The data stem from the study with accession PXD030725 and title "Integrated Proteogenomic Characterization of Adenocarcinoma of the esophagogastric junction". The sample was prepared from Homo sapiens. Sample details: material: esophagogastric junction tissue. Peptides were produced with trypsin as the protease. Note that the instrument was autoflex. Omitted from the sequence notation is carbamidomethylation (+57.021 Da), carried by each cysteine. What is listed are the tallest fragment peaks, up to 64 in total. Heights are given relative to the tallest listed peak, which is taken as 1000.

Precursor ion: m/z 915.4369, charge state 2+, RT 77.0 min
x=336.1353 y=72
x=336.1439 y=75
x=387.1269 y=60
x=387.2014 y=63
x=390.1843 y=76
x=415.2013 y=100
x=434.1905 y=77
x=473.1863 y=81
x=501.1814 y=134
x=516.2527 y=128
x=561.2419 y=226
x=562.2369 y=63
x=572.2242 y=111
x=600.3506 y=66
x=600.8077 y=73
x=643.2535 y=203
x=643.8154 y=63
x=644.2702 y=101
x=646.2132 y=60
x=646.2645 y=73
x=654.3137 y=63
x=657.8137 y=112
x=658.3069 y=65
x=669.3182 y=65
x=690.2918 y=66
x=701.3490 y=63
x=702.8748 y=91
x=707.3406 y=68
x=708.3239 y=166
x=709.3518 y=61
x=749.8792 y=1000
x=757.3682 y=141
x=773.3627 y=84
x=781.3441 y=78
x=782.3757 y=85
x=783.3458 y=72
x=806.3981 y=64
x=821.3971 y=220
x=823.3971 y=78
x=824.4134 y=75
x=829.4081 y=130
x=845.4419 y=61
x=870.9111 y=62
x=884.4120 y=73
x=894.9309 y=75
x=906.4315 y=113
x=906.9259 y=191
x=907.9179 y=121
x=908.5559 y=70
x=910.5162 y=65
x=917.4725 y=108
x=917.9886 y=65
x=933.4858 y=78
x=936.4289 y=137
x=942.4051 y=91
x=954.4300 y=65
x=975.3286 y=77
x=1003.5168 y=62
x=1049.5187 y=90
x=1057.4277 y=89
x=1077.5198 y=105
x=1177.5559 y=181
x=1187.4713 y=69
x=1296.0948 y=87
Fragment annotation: 561.2419: y(4), 708.3239: y(5), 821.3971: y(6), 936.4289: y(7), 1049.5187: y(8), 1177.5559: y(9), 657.8137: y(10)^2, 415.2013: b(3), 516.2527: b(4), 690.2918: y(5)-H2O, 387.2014: a(3), 906.4315: prec-H2O^2, 906.9259: prec-NH3^2
Best match: [+42.0106]-MQLTHQLDLFPECR
Assignment confidence: very strong, 99%
Modified residues: acetylation on the N-terminus
Precursor error: -0.4 ppm
Bonds covered: 8 of 13
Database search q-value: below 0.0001
From protein: EKC/KEOPS complex subunit TPRKB (TPRKB, Q9Y3C4)
Residues: 1-14
Species: Homo sapiens
Measured neutral mass: 1828.859 Da